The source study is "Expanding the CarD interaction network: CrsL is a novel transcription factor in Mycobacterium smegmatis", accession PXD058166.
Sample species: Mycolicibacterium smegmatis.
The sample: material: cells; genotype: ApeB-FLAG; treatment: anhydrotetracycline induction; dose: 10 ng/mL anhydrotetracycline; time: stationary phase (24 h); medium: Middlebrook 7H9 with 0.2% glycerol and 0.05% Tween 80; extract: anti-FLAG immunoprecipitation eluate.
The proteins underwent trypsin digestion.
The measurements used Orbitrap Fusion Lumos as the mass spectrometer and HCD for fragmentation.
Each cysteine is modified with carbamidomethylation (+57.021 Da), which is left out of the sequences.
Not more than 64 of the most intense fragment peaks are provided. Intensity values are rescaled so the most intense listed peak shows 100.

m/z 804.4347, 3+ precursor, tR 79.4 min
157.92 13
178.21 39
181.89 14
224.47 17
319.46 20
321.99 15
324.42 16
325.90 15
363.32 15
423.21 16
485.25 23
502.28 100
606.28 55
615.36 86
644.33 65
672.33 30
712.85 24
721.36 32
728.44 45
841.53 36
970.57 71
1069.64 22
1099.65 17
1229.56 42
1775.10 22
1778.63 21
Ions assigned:
y4: 502.28
y5 +I: 615.36
y6 +L: 728.44
y7 +L: 841.53
y8 +E: 970.57
y9 +V: 1069.64
b6: 644.33
b11: 1229.56
b13²⁺ +LV: 721.36
y4-NH3: 485.25
b11-H2O²⁺: 606.28
b13-NH3²⁺: 712.85
Best candidate: RDSALTPEETELVELLIPVMR (confidence 0.90)
Modified residues: none | Precursor mass error: +1.9 ppm | Explained intensity: 69% | Backbone bonds with an ion: 8 of 20 | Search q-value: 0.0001 | Measured neutral mass: 2410.282 Da | Order not shown by the fragments: R1-T6, P7-E11, P18-R21